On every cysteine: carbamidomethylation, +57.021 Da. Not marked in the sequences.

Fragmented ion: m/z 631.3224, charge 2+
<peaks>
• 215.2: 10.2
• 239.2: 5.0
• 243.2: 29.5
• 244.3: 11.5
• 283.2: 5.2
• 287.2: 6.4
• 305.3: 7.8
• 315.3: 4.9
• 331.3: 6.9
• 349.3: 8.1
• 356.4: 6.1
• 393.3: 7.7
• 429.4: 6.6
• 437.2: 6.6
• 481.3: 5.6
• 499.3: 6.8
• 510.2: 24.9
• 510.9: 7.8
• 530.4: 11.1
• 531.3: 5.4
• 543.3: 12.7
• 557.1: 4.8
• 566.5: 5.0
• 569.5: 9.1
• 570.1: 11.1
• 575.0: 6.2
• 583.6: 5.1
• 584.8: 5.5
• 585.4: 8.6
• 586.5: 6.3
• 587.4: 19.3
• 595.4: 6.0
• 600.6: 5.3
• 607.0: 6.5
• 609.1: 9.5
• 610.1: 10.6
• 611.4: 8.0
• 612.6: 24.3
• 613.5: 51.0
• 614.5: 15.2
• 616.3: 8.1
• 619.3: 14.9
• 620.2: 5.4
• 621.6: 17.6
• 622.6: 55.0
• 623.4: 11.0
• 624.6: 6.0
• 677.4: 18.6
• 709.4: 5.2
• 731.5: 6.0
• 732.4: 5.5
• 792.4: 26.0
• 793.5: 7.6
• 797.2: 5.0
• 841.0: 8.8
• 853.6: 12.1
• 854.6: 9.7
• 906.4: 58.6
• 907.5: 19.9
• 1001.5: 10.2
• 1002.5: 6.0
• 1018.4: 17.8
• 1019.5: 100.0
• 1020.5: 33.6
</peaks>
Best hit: IEINDFTNAPK (99%)
Mods: none | Molecular formula: C56H88N14O19 | Calculated mass: 1260.6350 Da | Mass error: -3.8 ppm | Share of listed intensity explained: 52% | Bonds covered: 9 of 10
Annotated peaks:
215.2 a2
243.2 b2
315.3 y3
356.4 b3
429.4 y4
510.2 y9(2+)
530.4 y5
575.0 y10(2+)
585.4 b5
622.6 precursor-18(2+)
677.4 y6
732.4 b6
792.4 y7
793.5 y7 13C
906.4 y8
907.5 y8 13C
1001.5 b9-17 or y9-18
1018.4 b9
1019.5 y9
1020.5 y9 13C

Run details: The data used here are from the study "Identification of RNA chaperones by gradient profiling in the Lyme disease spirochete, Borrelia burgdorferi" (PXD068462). Biological source: Borreliella burgdorferi. Proteins were digested with trypsin. Instrument: LTQ Orbitrap Velos, CID. Fragment m/z values are accurate only to about 0.5.